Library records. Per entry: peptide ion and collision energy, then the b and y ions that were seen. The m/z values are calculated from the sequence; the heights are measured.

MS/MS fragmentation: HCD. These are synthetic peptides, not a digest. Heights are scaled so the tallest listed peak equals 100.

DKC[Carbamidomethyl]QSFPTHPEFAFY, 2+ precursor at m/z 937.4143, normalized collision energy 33
182.081 [24.1] y1
244.129 [59.3] b2
329.150 [62.8] y2
400.187 [3.8] y3
404.160 [67.7] b3
532.218 [21.0] b4
547.255 [10.3] y4
551.243 [15.4] b9^2
619.250 [10.1] b5
664.290 [36.5] b11^2
737.825 [28.7] b12^2
766.319 [26.1] b6
773.343 [100.0] b13^2
773.350 [100.0] y6
846.877 [6.7] b14^2
910.409 [17.1] y7
964.419 [7.4] b8
1101.478 [44.9] b9
1108.510 [49.6] y9
1255.578 [12.4] y10
1342.610 [14.3] y11

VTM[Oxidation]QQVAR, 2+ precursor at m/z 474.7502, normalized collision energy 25
175.119 [28.6] y1
201.123 [24.4] b2
246.156 [16.1] y2
345.224 [16.8] y3
374.692 [61.3] y6^2
425.216 [100.0] y7^2
473.283 [19.5] y4
601.342 [46.1] y5
748.377 [66.7] y6
849.425 [15.9] y7

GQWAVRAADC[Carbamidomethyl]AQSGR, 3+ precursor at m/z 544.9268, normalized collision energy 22
186.087 [20.0] b2
319.172 [2.5] y3
339.653 [0.9] y6^2
372.167 [4.7] b3
385.209 [0.7] b7^2
420.727 [0.9] b8^2
443.204 [2.4] b4
447.231 [4.2] y4
518.268 [3.2] y5
542.272 [0.9] b5
546.254 [6.6] y10^2
558.256 [0.9] b10^2
593.775 [1.8] b11^2
595.788 [14.2] y11^2
631.307 [35.8] y12^2
678.299 [4.0] y6
724.347 [100.0] y13^2
793.326 [3.6] y7

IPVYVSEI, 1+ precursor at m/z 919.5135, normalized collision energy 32
132.102 [2.3] y1
211.144 [78.2] b2
261.145 [3.0] y2
310.213 [80.5] b3
348.177 [16.3] y3
473.276 [100.0] b4
572.344 [37.5] b5
610.308 [8.7] y5
659.376 [7.3] b6
788.419 [11.0] b7
806.429 [13.1] y7

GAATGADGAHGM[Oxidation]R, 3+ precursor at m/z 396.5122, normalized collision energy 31
129.066 [100.0] b2
175.119 [18.5] y1
200.103 [22.2] b3
258.621 [30.5] y4^2
294.140 [11.3] y5^2
301.151 [7.4] b4
322.650 [48.0] y6^2
379.176 [54.3] y3
380.164 [34.5] y7^2
415.682 [27.5] y8^2
444.193 [66.1] y9^2
494.717 [28.6] y10^2
516.235 [44.6] y4
587.272 [9.2] y5
644.293 [28.2] y6
759.320 [21.3] y7
887.379 [15.1] y9

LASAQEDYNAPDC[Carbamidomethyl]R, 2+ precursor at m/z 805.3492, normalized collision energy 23
175.119 [3.9] y1
185.128 [11.2] b2
272.160 [9.6] b3
335.150 [21.0] y2
343.198 [8.0] b4
471.256 [9.1] b5
547.229 [100.0] y4
600.299 [10.4] b6
618.266 [32.9] y5
634.254 [12.3] y10^2
713.289 [25.8] y12^2
715.326 [12.6] b7
732.309 [31.6] y6
748.807 [7.4] y13^2
878.389 [6.4] b8
895.373 [24.3] y7
992.432 [7.0] b9
1010.400 [33.2] y8
1063.469 [30.1] b10
1139.442 [32.9] y9
1267.501 [23.1] y10
1338.538 [5.7] y11
1425.570 [6.1] y12

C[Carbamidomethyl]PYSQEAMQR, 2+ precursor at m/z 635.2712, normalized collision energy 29
175.119 [12.9] y1
258.091 [13.9] b2
303.178 [9.5] y2
421.154 [52.8] b3
425.198 [1.3] y7^2
434.218 [15.1] y3
505.255 [31.8] y4
506.729 [6.6] y8^2
508.186 [11.5] b4
555.256 [58.0] y9^2
634.298 [41.8] y5
636.245 [4.2] b5
762.356 [42.4] y6
765.287 [3.8] b6
836.324 [3.1] b7
849.388 [100.0] y7
967.365 [0.9] b8
1012.452 [66.0] y8
1109.504 [15.7] y9

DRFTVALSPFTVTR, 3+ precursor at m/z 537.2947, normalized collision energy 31
175.119 [4.3] y1
272.135 [0.7] b2
276.167 [3.9] y2
310.164 [0.7] b5^2
312.179 [1.7] y5^2
345.682 [7.3] b6^2
360.706 [60.8] y6^2
375.235 [8.7] y3
402.224 [2.4] b7^2
404.222 [12.2] y7^2
419.204 [0.5] b3
445.740 [6.9] b8^2
476.283 [41.5] y4
494.267 [0.6] b9^2
520.251 [5.9] b4
618.325 [0.6] b11^2
619.320 [21.8] b5
623.351 [38.3] y5
690.357 [72.4] b6
720.404 [100.0] y6
803.441 [41.3] b7
807.436 [29.3] y7
890.473 [29.1] b8
920.520 [4.9] y8
991.557 [1.5] y9
1134.594 [0.4] b10

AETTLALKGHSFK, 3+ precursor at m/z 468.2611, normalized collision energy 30
147.113 [25.0] y1
201.087 [41.6] b2
294.181 [7.6] y2
302.135 [2.6] b3
381.213 [11.3] y3
408.740 [4.0] y7^2
444.259 [16.5] y8^2
500.801 [30.6] y9^2
518.272 [4.5] y4
551.324 [21.7] y10^2
575.294 [25.2] y5
587.304 [3.9] b6
601.848 [100.0] y11^2
666.370 [19.1] y12^2
703.389 [15.6] y6
816.473 [13.1] y7
887.510 [19.5] y8
1000.594 [6.5] y9

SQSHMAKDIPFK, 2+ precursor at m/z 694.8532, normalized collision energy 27
147.113 [47.9] y1
216.098 [20.5] b2
294.181 [19.7] y2
391.234 [93.1] y3
440.189 [14.0] b4
504.318 [58.9] y4
543.792 [35.7] y9^2
571.229 [25.9] b5
587.308 [56.2] y10^2
621.800 [28.7] b11^2
818.477 [39.6] y7
885.388 [71.7] b8
949.518 [25.3] y8
998.472 [100.0] b9
1086.576 [16.7] y9
1173.609 [30.0] y10
1242.594 [25.2] b11

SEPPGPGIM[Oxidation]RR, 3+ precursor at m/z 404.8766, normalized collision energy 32
175.119 [41.0] y1
217.082 [22.7] b2
373.211 [7.5] y6^2
401.721 [16.4] y7^2
450.248 [100.0] y8^2
498.774 [48.0] y9^2